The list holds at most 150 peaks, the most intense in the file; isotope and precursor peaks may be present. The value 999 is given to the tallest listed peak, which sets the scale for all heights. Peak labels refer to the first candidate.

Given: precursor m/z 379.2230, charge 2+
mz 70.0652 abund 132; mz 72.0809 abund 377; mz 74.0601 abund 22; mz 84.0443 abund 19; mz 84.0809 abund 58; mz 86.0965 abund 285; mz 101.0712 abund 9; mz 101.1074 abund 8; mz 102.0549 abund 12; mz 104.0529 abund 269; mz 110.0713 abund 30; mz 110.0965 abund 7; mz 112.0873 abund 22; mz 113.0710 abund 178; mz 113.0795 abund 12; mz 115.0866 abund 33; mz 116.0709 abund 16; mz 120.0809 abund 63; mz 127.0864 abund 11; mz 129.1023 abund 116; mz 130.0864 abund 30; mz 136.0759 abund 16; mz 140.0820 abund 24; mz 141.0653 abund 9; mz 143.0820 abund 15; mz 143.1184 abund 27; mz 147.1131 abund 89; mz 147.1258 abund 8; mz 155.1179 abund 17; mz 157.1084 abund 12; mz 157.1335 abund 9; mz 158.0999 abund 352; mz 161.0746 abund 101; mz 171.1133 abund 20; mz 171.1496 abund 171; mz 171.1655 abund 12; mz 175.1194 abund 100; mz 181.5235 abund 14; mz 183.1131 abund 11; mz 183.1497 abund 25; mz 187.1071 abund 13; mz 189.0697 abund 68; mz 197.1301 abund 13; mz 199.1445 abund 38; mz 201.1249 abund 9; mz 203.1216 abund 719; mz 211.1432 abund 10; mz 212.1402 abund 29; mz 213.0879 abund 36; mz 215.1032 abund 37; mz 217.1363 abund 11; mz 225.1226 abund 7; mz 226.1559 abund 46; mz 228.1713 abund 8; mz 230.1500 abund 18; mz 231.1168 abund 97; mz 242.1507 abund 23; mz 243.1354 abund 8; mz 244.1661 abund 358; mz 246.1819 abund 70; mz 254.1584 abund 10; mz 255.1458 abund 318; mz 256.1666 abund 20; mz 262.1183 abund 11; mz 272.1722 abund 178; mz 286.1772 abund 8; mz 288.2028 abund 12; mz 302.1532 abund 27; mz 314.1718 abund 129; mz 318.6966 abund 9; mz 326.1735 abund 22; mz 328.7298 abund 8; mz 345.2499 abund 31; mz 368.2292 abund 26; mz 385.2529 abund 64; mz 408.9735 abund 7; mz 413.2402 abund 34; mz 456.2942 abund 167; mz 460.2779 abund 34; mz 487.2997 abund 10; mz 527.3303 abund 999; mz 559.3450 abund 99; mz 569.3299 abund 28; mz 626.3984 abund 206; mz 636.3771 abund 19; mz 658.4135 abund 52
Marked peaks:
- P immonium, 70.0652
- V immonium, 72.0809
- L/I immonium, 86.0965
- M immonium, 104.0529
- R-17 immonium, 112.0873
- internal AA-28, 115.0866
- internal AA, 143.0820
- internal VA-28, 143.1184
- y1-18, 157.1084
- internal VA, 171.1133
- y1, 175.1194
- internal IP-28, 183.1497
- a2, 203.1216
- internal IP, 211.1432
- b2, 231.1168
- internal VAA, 242.1507
- y2-17, 255.1458
- internal AAI, 256.1666
- y2, 272.1722
- b3, 302.1532
- y3-17, 368.2292
- y3, 385.2529
- y4, 456.2942
- y5, 527.3303
- y6, 626.3984
Candidate: MVAAIPR (prob. 99%)
Modified residues: none
Chemical formula: C33H60N10O8S
Monoisotopic mass: 756.4316 Da
Intensity explained: 61%
Backbone bonds with an ion: 6 of 6
Protein: Reticulon-like protein (TGME49_226430, S8F0X6)
Residues: 184-190
Species: Toxoplasma gondii
Stretches of unproven order: none

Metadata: The sample was prepared from Toxoplasma gondii ME49. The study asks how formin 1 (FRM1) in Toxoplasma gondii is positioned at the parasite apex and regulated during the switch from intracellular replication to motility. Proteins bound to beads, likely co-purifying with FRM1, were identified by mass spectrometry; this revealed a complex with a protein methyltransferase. Conditions of this sample: strain: ME49; extract: in-gel tryptic digest. Digestion was done with trypsin. The spectra were recorded on Orbitrap Eclipse.